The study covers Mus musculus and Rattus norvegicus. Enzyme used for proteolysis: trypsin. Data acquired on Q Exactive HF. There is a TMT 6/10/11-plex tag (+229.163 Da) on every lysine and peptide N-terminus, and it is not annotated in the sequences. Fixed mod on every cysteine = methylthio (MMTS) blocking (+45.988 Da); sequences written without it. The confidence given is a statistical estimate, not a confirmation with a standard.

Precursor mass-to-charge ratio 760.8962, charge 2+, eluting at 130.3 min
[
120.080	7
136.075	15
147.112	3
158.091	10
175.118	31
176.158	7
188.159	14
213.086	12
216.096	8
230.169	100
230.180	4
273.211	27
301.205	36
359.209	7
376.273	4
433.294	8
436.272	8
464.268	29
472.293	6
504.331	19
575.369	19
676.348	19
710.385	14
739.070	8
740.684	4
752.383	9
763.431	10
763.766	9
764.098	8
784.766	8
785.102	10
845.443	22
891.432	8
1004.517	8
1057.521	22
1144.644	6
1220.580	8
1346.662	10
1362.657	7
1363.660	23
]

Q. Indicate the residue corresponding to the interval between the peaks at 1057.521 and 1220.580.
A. A residue mass of 163.063, that of tyrosine (Y), matches the observed gap of 163.059.

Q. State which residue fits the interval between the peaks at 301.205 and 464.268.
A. Gap of 163.063 observed, consistent with residue mass 163.063 for tyrosine (Y).

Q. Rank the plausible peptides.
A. AYPDTNLLNDR
Confidence: 0.99
Next best: -

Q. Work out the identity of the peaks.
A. 136.075: immonium Y; 158.091: y1-NH3; 175.118: y1; 213.086: internal-PD; 216.096: internal-TN; 230.169: intact tag; 273.211: a1; 301.205: b1; 436.272: a2; 464.268: b2; 676.348: b4; 752.383: precursor-NH3^2+; 845.443: y7; 891.432: b6; 1004.517: b7; 1057.521: y9; 1220.580: y10; 1346.662: b10

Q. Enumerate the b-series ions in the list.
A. b1, b2, b4, b6, b7 and b10.

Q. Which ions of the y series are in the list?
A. y1, y7, y9 and y10.